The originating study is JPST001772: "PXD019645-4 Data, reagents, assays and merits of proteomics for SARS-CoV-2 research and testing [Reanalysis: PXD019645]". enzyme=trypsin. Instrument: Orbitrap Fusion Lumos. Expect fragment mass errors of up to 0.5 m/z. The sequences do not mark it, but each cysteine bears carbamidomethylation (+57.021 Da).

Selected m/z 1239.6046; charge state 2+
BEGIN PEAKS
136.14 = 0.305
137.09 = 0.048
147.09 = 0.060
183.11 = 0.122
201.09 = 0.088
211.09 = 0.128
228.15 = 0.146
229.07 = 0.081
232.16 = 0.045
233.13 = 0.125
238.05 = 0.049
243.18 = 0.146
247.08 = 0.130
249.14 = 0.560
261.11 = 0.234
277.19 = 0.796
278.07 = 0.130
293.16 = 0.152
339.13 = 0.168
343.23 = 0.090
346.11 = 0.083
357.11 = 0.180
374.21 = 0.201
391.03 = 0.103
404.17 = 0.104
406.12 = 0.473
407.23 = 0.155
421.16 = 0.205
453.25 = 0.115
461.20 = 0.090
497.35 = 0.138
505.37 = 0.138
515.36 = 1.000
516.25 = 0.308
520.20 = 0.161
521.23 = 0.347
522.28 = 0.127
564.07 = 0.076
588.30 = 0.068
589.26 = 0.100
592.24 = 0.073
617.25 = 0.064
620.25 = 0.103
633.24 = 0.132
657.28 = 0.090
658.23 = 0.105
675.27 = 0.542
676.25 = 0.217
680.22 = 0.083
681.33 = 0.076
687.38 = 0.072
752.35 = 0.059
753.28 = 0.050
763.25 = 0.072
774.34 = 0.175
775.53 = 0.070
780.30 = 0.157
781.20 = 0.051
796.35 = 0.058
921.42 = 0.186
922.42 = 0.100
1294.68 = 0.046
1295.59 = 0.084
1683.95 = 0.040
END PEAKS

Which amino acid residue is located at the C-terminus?
It is lysine (K).

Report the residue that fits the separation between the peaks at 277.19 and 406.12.
The separation is 128.93, consistent with glutamate (E) at residue mass 129.04.

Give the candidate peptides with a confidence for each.
YLEVQYECVPYIFVCPGTLK
Conf.: 0.99

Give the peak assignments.
| m/z | ion |
|---|---|
| 515.36 | y5+ |
| 277.19 | b2+ |
| 249.14 | a2+ |
| 675.27 | y6+ |
| 406.12 | b3+ |
| 516.25 | y5+ isotope |
| 676.25 | y6+ isotope |
| 921.42 | y8+ |
| 774.34 | y7+ |
| 407.23 | b3+ isotope |
| 243.18 | y2-NH3+ |
| 505.37 | b4+ |
| 633.24 | b5+ |
| 658.23 | y6-NH3+ |
| 922.42 | y8+ isotope |
| 657.28 | y6-H2O+ |
| 343.23 | y3-H2O+ |
| 775.53 | y7+ isotope |
| 147.09 | y1+ |
| 796.35 | b6+ |
| 1294.68 | y11+ |

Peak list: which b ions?
b2, b3, b4, b5 and b6.

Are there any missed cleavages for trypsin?
Count: 0.

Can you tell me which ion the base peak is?
m/z 515.36 corresponds to y5+, i.e. the last 5 residues (PGTLK), charge 1+.

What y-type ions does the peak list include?
y1, y5, y6, y7, y8 and y11.